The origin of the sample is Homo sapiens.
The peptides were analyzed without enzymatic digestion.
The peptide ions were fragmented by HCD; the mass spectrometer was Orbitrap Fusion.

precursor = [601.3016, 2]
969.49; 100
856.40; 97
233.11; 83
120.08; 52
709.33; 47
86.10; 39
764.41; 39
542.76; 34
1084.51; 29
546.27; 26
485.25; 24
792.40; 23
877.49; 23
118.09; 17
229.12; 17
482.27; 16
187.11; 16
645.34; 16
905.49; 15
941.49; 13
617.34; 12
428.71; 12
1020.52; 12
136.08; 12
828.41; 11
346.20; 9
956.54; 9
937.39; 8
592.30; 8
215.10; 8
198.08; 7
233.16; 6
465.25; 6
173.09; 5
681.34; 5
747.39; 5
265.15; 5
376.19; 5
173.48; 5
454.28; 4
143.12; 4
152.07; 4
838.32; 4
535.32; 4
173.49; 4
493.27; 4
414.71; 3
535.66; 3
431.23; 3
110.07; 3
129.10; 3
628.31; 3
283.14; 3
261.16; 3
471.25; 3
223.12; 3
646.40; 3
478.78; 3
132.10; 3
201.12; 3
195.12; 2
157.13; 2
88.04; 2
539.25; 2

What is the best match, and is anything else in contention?
RM(+15.99)IEYFIDV
Confidence: 0.99

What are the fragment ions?
118.09 (y1 +V) | 233.11 (y2 +D) | 346.20 (y3 +I) | 493.27 (y4 +F) | 546.27 (b4) | 709.33 (b5 +Y) | 856.40 (b6 +F) | 428.71 (b6++) | 969.49 (b7 +I) | 485.25 (b7++) | 1084.51 (b8 +D) | 542.76 (b8++) | 215.10 (y2-H2O) | 482.27 (b4-CH4SO) | 645.34 (b5-CH4SO) | 792.40 (b6-CH4SO) | 905.49 (b7-CH4SO) | 1020.52 (b8-CH4SO) | 681.34 (a5) | 828.41 (a6) | 941.49 (a7) | 592.30 (precursor-H2O++) | 201.12 (ID-CO internal) | 229.12 (ID internal) | 233.16 (FI-CO internal) | 261.16 (FI internal) | 376.19 (FID internal) | 539.25 (YFID internal) | 86.10 (immonium L/I) | 88.04 (immonium D) | 120.08 (immonium F) | 136.08 (immonium Y)

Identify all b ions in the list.
b4, b5, b6, b7 and b8.